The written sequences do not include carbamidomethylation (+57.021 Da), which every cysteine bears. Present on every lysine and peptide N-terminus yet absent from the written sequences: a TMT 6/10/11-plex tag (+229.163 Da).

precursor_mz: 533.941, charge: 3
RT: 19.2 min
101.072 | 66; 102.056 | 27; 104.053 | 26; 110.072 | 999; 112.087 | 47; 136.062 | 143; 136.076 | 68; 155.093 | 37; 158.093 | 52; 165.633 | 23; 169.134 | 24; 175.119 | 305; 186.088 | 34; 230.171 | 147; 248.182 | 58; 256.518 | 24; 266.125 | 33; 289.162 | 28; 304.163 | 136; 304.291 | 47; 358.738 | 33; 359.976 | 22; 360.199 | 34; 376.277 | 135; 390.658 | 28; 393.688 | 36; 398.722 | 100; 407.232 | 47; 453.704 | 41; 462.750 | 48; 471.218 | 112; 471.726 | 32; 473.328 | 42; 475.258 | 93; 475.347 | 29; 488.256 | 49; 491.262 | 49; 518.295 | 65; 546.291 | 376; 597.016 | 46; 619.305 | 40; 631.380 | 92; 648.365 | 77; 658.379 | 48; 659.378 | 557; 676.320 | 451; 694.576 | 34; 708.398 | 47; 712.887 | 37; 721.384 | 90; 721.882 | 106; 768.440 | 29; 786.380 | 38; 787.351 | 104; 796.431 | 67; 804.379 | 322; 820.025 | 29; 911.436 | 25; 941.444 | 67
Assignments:
- 175.119: y1+
- 289.162: y2+
- 360.199: y3+
- 488.256: y4+
- 619.305: y5+
- 676.320: y6+
- 804.379: y7+
- 941.444: y8+
- 471.218: y8++
- 475.258: b2+
- 546.291: b3+
- 659.378: b4+
- 796.431: b5+
- 398.722: b5++
- 462.750: b6++
- 491.262: b7++
- 158.093: y1-NH3+
- 787.351: y7-NH3+
- 518.295: a3+
- 631.380: a4+
- 768.440: a5+
- 186.088: int NA
- 266.125: int HQ
- 101.072: Imm-Q
- 104.053: Imm-M
- 110.072: Imm-H
- 112.087: Imm-R-NH3
- 230.171: cleaved tag
Candidates, best first:
#1 MNALHQGMQANR (confidence 99%)
Chemical formula: C62[13C]4H111N22[15N]O19S2
Calculated monoisotopic mass: 1598.7973 Da
Backbone bonds with an ion: 10 of 11
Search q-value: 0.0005
Protein: Glucose-6-phosphate 1-dehydrogenase (G6pdx, P05370)
Position in protein: 125-136
Taxon: Rattus norvegicus
Cleavage: one end was not made by the enzyme
Stretches of unproven order: M1-N2

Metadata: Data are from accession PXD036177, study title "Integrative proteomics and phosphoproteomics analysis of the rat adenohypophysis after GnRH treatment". Sample organism: Rattus norvegicus. The sample: material: adenohypophysis; multiplexed conditions: negative control and GnRH (gonadorelin) treated. The proteins had been digested by trypsin. Instrument: Q Exactive HF (fragmentation by HCD).